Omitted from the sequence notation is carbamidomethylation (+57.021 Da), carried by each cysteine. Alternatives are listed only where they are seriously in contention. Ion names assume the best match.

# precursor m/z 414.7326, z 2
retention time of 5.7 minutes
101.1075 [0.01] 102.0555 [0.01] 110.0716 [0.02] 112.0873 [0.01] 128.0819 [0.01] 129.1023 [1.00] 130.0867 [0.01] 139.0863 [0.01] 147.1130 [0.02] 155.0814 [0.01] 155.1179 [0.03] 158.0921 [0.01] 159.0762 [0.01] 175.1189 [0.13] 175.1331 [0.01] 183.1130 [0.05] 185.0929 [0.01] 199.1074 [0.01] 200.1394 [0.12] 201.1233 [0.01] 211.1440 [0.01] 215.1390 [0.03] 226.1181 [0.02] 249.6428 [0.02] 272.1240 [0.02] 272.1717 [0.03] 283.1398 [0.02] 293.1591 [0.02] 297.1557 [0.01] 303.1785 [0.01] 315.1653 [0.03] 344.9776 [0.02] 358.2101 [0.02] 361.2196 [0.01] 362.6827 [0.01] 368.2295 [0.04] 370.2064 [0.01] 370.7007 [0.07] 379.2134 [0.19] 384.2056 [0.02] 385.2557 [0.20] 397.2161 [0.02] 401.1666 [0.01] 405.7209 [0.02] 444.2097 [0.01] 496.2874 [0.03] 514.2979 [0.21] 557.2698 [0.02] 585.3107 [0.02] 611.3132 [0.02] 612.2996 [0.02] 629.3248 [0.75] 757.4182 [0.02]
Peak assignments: y5 629.3248 | y4 514.2979 | y3 385.2557 | y6(2+) 379.2134 | y1 175.1189 | b2 200.1394 | y6-NH3(2+) 370.7007 | b2-NH3 183.1130 | y3-NH3 368.2295 | b3 315.1653 | y4-H2O 496.2874 | y5-NH3 612.2996 | y6 757.4182 | y5-H2O 611.3132 | b3-H2O 297.1557 | y1-NH3 158.0921 | y6-H2O(2+) 370.2064 | b4 444.2097 | immonium R-NH3 112.0873 | immonium K 101.1075 | internal PL 211.1440 | immonium E 102.0555
Best match: AKDEPLR (near certain, 99%)
Mods: none; Calculated monoisotopic mass: 827.4501 Da; Mass error: +0.6 ppm; Explained intensity: 56%; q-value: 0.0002; Measured neutral mass: 827.451 Da; Residues the ladder does not order: P5-L6

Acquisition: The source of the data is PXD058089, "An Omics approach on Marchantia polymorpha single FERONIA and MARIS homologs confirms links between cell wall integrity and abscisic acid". Species of origin: Marchantia polymorpha. Experimental condition: run type: fraction series; material: thallus with rhizoids; pooled conditions: Tak-1, Tak-2, Mpfer-1, Mpmri-1; extract: strong cation exchange fractionation; fraction: SCX fraction 7. Proteins were digested with trypsin. Fragment spectra were generated by HCD and measured on Q Exactive Plus.